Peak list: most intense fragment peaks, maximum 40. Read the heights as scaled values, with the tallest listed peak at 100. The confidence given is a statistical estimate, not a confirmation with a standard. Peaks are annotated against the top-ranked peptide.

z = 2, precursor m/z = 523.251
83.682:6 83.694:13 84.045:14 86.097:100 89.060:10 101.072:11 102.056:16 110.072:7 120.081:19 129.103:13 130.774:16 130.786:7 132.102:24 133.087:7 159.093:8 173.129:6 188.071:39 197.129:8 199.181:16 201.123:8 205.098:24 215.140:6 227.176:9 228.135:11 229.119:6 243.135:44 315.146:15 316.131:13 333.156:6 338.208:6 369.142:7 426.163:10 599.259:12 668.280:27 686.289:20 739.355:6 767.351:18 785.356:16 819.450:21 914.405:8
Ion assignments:
ion	m/z
imm(E-H2O)	84.045
imm(L/I)	86.097
imm(Q)	101.072
imm(E)	102.056
imm(H)	110.072
imm(F)	120.081
y1	132.102
int. VE-CO	201.123
int. GF	205.098
int. VE	229.119
y2-H2O	243.135
int. QGF	333.156
b5	599.259
b6-H2O	668.280
b6	686.289
b7-H2O	767.351
b7	785.356
b8	914.405
Top candidate: HEQGFSVEL, 99%
Mods: none; Calculated monoisotopic mass: 1044.4876 Da; Intensity explained: 60%; Cleavages seen: 4 of 8; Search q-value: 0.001; Source protein: A-kinase anchor protein 9 (AKAP9, Q99996); Residues: 95-103; Taxon: Homo sapiens; Observed mass: 1044.487 Da

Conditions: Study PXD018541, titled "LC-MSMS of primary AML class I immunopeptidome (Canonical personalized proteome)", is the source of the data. The biological source of the sample is Homo sapiens. The peptides went into the measurement without being digested by a protease. The instrument in this experiment was Q Exactive HF.